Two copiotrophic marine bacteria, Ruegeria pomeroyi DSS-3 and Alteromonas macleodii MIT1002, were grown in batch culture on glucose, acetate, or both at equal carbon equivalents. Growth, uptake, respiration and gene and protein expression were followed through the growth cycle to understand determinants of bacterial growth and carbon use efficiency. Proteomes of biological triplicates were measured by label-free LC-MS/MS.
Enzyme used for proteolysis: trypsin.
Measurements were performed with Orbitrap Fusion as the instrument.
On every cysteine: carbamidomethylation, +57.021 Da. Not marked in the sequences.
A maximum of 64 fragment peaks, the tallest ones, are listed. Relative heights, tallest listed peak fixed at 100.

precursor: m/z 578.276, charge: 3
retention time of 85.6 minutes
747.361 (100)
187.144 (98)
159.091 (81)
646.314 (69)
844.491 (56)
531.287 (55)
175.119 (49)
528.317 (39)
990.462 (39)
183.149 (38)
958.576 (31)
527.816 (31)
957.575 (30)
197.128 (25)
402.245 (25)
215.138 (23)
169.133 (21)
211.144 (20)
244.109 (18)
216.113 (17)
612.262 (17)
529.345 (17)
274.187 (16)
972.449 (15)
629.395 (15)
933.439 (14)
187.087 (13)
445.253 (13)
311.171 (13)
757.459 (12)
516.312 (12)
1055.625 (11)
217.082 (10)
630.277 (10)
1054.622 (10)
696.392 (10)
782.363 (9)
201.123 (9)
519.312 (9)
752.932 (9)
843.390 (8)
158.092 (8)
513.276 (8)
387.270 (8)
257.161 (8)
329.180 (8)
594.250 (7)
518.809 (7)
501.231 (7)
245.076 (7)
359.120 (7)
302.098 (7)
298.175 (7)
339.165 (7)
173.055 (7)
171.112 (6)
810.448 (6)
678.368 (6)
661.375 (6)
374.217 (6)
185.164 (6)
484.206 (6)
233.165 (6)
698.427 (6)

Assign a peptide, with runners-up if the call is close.
TLGDEGGIGWTDEQVR [confident, 99%]

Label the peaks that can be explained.
175.12 → y1
274.19 → y2
402.25 → y3
531.29 → y4
646.31 → y5
747.36 → y6
933.44 → y7
990.46 → y8
215.14 → b2
630.28 → b7
158.09 → y1-NH3
257.16 → y2-NH3
513.28 → y4-H2O
972.45 → y8-H2O
197.13 → b2-H2O
612.26 → b7-H2O
782.36 → b9-H2O
187.14 → a2
171.11 → LG internal
173.06 → GD internal
216.11 → GW-CO internal
217.08 → TD internal
244.11 → GW internal
245.08 → DE internal
302.10 → GDE internal
359.12 → GDEG internal
159.09 → immonium W